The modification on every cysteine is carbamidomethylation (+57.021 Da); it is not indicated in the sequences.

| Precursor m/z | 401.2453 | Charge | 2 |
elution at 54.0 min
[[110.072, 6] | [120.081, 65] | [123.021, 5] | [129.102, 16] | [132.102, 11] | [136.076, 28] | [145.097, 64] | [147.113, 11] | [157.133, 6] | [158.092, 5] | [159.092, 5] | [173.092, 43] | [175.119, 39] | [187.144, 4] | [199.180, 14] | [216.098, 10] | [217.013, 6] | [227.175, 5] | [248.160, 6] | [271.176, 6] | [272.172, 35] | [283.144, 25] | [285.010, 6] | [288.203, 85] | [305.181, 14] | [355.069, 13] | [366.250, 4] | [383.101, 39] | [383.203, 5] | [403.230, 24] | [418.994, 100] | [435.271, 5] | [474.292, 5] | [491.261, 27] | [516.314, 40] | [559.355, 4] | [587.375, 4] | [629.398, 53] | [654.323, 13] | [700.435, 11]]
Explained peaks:
- 175.12: y1
- 288.20: y2
- 403.23: y3
- 516.31: y4
- 629.40: y5
- 700.44: y6
- 173.09: b2
- 158.09: y1-NH3
- 271.18: y2-NH3
- 145.10: a2
- 199.18: internal II-CO
- 227.18: internal II
Possible peptides:
* TAIIDLR, 99%
Elemental formula: C35H64N10O11
Monoisotopic mass: 800.4756 Da
Explained intensity: 45%
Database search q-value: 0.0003
Source protein: Vacuolar-sorting protein SNF7 (A0A0F7SE82)
Position in protein: 23-29
Taxon: Phaffia rhodozyma
Measured neutral mass: 800.476 Da
Residues whose order the peaks leave open: none

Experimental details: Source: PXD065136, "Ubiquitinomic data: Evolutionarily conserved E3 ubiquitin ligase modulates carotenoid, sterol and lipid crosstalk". The sample originates from Phaffia rhodozyma. Experimental condition: strain: CBS 6938; material: cells; time: 12 h culture; extract: K-ε-GG ubiquitin remnant peptide enrichment. The proteins were cleaved with trypsin. Instrument and fragmentation method: Q Exactive HF-X, HCD.